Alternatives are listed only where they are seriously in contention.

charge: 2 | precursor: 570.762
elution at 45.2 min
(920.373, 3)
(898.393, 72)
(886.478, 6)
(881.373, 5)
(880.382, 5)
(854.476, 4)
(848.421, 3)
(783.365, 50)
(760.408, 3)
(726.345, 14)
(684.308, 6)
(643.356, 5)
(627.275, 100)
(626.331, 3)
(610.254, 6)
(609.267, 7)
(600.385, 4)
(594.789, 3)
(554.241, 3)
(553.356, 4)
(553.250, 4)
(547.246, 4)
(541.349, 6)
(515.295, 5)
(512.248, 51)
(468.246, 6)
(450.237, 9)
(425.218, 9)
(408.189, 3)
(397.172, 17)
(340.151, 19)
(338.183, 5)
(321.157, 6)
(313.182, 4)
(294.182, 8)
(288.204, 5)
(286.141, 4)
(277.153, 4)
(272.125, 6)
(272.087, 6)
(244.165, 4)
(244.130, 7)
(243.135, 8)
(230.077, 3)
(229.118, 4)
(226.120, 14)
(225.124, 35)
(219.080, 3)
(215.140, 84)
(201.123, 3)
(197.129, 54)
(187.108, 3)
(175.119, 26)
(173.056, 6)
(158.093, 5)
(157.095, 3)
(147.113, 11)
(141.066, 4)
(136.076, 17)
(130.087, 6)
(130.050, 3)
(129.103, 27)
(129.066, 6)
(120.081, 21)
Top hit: ELDGVDSSYR
Posterior probability: 99%
Mods: none
Intensity explained: 67%
Protein match: glutaryl-CoA dehydrogenase (ETF) (A0A8R2AUB7)
Residues: 115-124
Residues the ladder does not order: E1-L2
Peak identities:
y5	627.275
a2	215.140
y8	898.393
y4	512.248
y7	783.365
b2-H2O	225.124
y1	175.119
b3-H2O	340.151
Imm-Y	136.076
b4-H2O	397.172
y6	726.345
y3	425.218
b2	243.135
y5-H2O	609.267
y5-NH3	610.254
int. DG	173.056
y2-NH3	321.157
int. DGV	272.125
y1-NH3	158.093
y2	338.183
y8-NH3	881.373
y8-H2O	880.382
int. LD	229.118
int. LDG	286.141
y3-NH3	408.189
int. LD-CO	201.123

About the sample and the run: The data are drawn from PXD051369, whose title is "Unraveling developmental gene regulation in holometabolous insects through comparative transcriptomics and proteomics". Species of origin: Bombyx mori. The sample: material: whole animal; time: pupa, day 3 post-pupation; stage: pupa. Protease used: trypsin. Instrument: Orbitrap Exploris 480; fragmentation: HCD.